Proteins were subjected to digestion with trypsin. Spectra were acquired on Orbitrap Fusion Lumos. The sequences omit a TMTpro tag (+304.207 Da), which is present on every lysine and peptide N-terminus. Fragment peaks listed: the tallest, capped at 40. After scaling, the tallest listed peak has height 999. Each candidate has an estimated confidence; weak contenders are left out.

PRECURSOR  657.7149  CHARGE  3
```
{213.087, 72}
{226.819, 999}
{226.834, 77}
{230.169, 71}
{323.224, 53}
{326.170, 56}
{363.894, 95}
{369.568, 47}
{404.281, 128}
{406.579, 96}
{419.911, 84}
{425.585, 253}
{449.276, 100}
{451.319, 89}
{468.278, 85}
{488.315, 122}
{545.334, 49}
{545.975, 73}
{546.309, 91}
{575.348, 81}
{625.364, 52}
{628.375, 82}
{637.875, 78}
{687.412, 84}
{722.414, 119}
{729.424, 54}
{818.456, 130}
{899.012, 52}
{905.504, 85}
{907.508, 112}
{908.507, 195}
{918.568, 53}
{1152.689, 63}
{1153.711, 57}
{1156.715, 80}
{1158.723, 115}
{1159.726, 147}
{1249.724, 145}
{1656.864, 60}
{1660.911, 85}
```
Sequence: VGNFPFSPVKDR
Chance of being right: 0.99
Molecular formula: C79[13C]14H145N19[15N]4O23; Monoisotopic mass: 1970.1235 Da; Precursor mass error: -0.3 ppm; Intensity explained: 14%; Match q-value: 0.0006; Neutral mass: 1970.123 Da
Ions assigned:
  404.281 b1
  575.348 b3
  625.364 y8(2+)
  722.414 b4
  899.012 b11(2+)
  918.568 y5
  1249.724 y8